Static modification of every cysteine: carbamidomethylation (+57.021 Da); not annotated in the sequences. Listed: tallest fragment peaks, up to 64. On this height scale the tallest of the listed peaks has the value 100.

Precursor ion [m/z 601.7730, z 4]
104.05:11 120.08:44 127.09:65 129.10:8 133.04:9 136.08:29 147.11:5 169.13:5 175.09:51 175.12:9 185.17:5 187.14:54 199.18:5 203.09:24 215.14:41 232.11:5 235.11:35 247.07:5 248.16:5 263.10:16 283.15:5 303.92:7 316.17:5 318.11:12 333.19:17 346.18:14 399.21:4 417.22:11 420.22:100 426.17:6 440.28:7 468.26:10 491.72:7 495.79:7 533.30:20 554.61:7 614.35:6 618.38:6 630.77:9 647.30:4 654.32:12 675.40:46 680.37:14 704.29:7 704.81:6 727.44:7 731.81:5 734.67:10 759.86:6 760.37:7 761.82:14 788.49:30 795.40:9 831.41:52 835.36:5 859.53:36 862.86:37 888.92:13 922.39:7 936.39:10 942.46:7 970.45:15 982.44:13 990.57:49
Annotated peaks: y1 +R 175.12 | y3 +GT 333.19 | y4 +S 420.22 | y5 +I 533.30 | y6 +F 680.37 | y7 +D 795.40 | y8 +F 942.46 | y14^2 831.41 | y14^3 554.61 | y15^2 +D 888.92 | y16^2 +Y 970.45 | y16^3 647.30 | y18^3 +DF 734.67 | b2 +AM 203.09 | b3 +D 318.11 | b12^2 731.81 | b14^2 +FD 862.86 | b15^2 +F 936.39 | a2 175.09 | internal DF-28 235.11 | internal MD 247.07 | internal DF 263.10 | internal DFY 426.17 | imm. M 104.05 | imm. F 120.08 | imm. Y 136.08
Possible sequences:
* AMDFYDPARHEEFDFISGTR, almost certain, 99%
Molecular formula: C107H150N28O34S
Mass error: +1.6 ppm
Cleavages seen: 12 of 19
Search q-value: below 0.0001

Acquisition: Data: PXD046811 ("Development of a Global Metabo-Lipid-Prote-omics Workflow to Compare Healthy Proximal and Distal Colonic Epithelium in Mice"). The specimen is from Mus musculus. Experimental condition: genotype: wild type; health: healthy. Proteolytic enzyme: trypsin. Recorded with HCD fragmentation (instrument: Q Exactive HF-X).